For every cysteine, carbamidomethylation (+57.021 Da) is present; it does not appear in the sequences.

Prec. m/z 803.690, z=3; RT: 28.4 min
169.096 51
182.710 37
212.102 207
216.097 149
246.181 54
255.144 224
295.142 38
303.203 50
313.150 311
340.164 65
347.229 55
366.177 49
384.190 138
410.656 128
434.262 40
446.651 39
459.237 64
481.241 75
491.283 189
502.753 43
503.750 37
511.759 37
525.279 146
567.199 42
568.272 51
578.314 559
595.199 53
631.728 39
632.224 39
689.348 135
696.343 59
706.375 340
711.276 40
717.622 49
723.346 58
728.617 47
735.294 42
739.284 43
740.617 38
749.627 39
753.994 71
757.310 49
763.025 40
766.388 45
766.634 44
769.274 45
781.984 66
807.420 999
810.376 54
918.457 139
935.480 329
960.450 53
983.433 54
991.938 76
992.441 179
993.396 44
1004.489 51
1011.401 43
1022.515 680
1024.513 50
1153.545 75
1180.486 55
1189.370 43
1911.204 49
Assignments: no ion series assigned
Peptide matches: none found

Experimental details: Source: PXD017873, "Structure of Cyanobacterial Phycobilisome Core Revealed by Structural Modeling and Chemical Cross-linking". The sample under study is from Synechocystis sp. PCC 6803 substr. GT-S. Sample conditions: treatment: BS3 chemical cross-linking. Digested with trypsin. Recorded on Q Exactive HF.